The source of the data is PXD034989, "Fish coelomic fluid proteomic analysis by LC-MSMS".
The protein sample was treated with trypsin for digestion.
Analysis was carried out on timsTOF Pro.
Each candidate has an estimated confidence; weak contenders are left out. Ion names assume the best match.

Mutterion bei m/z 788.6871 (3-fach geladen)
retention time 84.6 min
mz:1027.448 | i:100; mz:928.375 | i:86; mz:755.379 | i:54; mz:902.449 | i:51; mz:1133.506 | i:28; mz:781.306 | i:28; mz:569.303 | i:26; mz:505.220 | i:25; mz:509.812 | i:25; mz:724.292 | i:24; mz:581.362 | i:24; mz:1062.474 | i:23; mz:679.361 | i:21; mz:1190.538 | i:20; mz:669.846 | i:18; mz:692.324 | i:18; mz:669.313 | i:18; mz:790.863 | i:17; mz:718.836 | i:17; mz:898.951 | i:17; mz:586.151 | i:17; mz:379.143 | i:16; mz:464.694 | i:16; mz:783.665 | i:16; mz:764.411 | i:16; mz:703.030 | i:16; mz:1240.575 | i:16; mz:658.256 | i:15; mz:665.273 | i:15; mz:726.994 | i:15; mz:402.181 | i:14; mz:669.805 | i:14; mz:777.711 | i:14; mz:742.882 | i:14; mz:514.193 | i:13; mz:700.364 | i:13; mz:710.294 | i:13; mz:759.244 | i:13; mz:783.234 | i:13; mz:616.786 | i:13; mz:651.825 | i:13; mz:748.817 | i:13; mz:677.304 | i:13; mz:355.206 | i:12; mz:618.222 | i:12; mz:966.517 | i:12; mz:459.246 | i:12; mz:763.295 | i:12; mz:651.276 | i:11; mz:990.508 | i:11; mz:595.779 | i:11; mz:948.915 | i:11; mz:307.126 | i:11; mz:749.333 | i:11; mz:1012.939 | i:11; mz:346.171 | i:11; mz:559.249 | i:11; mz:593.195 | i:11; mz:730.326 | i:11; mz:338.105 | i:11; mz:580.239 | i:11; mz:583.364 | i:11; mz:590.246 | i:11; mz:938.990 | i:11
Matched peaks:
569.303  y5
755.379  y6
902.449  y7
1062.474  y8
1133.506  y9
1190.538  y10
595.779  y10 2+
669.313  y11 2+
718.836  y12 2+
724.292  b7
781.306  b8
928.375  b9
464.694  b9 2+
1027.448  b10
593.195  b6-H2O
763.295  b8-H2O
505.220  b10-H2O 2+
379.143  internal-AC(cam)F
First choice: ADHGDDLGFVFGAC(cam)FWDGHIK
Assignment confidence: 0.99
PTMs: carbamidomethylation on C14
Elemental formula: C108H146N28O31S
Monoisotopic mass: 2363.0430 Da
Cleavages seen: 10 of 20
Neutral mass: 2363.039 Da
Residues the ladder does not order: A1-L7, D17-K21